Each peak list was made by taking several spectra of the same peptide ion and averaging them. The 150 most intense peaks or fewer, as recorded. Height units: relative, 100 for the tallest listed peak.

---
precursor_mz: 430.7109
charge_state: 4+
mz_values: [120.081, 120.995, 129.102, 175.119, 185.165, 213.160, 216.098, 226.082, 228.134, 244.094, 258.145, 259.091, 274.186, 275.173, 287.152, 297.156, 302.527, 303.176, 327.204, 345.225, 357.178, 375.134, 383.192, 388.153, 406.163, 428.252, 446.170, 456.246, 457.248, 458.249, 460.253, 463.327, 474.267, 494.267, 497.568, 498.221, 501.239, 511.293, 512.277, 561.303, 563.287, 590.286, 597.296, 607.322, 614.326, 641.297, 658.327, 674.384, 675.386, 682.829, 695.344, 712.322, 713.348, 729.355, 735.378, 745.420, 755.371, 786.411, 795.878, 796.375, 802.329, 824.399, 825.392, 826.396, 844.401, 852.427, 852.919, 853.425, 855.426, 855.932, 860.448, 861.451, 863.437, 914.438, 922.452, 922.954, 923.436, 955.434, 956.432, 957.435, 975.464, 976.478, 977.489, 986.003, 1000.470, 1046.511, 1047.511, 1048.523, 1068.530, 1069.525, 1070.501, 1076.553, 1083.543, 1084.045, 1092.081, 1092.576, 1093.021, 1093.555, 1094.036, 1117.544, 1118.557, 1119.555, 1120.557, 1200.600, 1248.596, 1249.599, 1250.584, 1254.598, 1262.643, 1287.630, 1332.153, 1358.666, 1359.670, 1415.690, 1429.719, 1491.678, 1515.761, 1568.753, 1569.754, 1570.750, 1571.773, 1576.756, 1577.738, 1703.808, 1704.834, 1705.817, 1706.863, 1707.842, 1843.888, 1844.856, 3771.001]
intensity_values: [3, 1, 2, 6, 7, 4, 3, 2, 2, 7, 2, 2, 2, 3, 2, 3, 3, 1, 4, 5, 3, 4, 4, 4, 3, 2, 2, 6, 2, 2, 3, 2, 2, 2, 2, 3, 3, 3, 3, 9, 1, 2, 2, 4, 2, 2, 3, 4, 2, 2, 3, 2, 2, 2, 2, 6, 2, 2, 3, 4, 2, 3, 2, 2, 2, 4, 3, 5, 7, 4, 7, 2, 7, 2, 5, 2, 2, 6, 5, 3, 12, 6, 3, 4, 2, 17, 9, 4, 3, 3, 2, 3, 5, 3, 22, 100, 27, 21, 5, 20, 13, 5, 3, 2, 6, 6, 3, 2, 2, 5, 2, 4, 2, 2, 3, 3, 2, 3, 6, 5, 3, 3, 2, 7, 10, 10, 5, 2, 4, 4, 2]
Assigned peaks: [(175.119, "y1 +R"), (274.186, "y2 +V"), (345.225, "y3 +A"), (474.267, "y4 +E"), (561.303, "y5 +S"), (674.384, "y6 +L"), (745.420, "y7 +A"), (860.448, "y8 +D"), (1046.511, "y10 +AD"), (1117.544, "y11 +A"), (213.160, "b2 +VL"), (327.204, "b3 +N"), (456.246, "b4 +E"), (1200.600, "y12-CH4SO"), (796.375, "b8-CH4SO"), (185.165, "a2"), (428.252, "a4"), (457.248, "b4 13C"), (675.386, "y6 13C"), (861.451, "y8 13C"), (1047.511, "y10 13C"), (1048.523, "y10 13C2"), (1118.557, "y11 13C"), (1119.555, "y11 13C2"), (1120.557, "y11 13C3")]
Ranking: {"VLNEM[Oxidation]AADDALSEAVR": "confident"}
Modified residues: oxidation on M5
Calculated mass: 1718.8145 Da
Explained intensity: 22%
Cleavages seen: 13 of 15
Protein: UPF0253 protein YaeP (yaeP, P0A8K5)
Location: 33-48
Taxon: Escherichia coli

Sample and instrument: Source organism: Escherichia coli. Fragmentation was carried out by HCD.